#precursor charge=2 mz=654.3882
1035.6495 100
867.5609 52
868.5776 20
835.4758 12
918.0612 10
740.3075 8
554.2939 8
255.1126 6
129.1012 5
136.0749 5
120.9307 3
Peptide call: GSQPAPILLVANK 0.60
Measured neutral mass: 1306.762 Da
Peak labels: 129.1012 y1-H2O | 255.1126 b3-H2O | 867.5609 y8 | 1035.6495 y10

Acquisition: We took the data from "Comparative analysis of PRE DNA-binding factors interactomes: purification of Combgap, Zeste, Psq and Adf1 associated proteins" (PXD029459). Sample species: Drosophila melanogaster. Recorded for this sample: strain: S2 cells; material: nuclear extract; extract: immunoprecipitation eluate. Digestion protease: trypsin. MS used: Orbitrap Fusion Lumos.